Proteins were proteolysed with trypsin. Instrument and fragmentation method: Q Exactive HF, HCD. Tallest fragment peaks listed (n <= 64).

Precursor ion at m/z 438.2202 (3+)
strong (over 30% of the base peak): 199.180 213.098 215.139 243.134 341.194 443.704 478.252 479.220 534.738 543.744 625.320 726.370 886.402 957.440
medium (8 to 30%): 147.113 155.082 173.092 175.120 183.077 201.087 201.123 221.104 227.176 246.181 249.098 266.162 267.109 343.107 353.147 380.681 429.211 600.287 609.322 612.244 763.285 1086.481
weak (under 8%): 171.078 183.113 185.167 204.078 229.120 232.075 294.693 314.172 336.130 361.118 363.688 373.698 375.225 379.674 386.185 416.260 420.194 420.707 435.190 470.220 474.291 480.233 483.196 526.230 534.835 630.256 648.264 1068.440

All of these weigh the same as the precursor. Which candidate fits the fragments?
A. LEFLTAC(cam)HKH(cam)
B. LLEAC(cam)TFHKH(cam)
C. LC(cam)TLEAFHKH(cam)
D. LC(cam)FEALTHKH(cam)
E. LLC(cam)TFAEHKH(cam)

Which one? B, LLEAC(cam)TFHKH(cam). Count of matched b and y ions: 5 for A, 14 for B, 5 for C, 4 for D and 7 for E.

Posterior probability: 0.90
Assignments: 213.10 (y(1)), 341.19 (y(2)), 478.25 (y(3)), 625.32 (y(4)), 726.37 (y(5)), 363.69 (y(5) 2+), 886.40 (y(6)), 443.70 (y(6) 2+), 957.44 (y(7)), 479.22 (y(7) 2+), 1086.48 (y(8)), 543.74 (y(8) 2+), 600.29 (y(9) 2+), 227.18 (b(2)), 435.19 (y(6)-NH3 2+), 470.22 (y(7)-H2O 2+), 534.74 (y(8)-H2O 2+), 199.18 (a(2)), 173.09 (internal EA-CO), 183.08 (internal EA-H2O), 201.09 (internal EA), 215.14 (internal LE-CO), 232.08 (internal AC(cam)), 243.13 (internal LE), 266.16 (internal HK), 314.17 (internal LEA), 343.11 (internal EAC(cam)-H2O), 361.12 (internal EAC(cam)), 386.19 (internal TFH)